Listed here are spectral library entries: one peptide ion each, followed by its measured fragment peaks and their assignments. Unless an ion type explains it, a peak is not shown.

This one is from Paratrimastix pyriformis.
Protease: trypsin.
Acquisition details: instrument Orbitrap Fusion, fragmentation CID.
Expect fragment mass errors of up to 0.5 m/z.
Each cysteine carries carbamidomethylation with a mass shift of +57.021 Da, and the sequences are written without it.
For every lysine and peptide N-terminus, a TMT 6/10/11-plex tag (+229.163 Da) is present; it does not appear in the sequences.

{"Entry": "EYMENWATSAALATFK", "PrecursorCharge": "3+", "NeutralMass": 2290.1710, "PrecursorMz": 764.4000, "data": [[376.38, 44, "y1"], [377.31, 10, "y1 13C"], [523.38, 40, "y2"], [624.36, 31, "y3"], [628.21, 9, "b8++"], [662.32, 5, "b9-H2O++"], [677.38, 18, "y4-H2O"], [695.35, 16, "y4"], [697.97, 36, "b10-H2O++ or y11++"], [808.53, 6, "y5"], [862.54, 4, "y6-NH3"], [879.50, 4, "y6"], [885.20, 30, "b14++ or y14++"], [950.35, 100, "y7"]]}
ID confidence: firm, 99%

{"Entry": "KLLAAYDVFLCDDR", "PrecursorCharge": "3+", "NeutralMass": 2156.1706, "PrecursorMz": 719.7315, "data": [[290.20, 17, "y2"], [350.73, 9, "b2++"], [407.49, 28, "b3++"], [443.02, 23, "b4++"], [478.56, 25, "b5++"], [559.93, 17, "b6++"], [565.19, 6, "y4"], [617.62, 100, "b7++"], [637.51, 6, "y10++"], [667.10, 44, "b8++"], [678.28, 10, "y5"], [740.74, 31, "b9++"], [797.32, 16, "b10++"], [825.27, 15, "y6"], [826.36, 6, "y6 13C"], [924.43, 15, "y7"], [934.98, 49, "b12++"], [992.54, 22, "b13++"], [1039.49, 7, "y8"], [1040.39, 5, "y8 13C"], [1202.68, 5, "y9"]]}
ID confidence: firm, 99%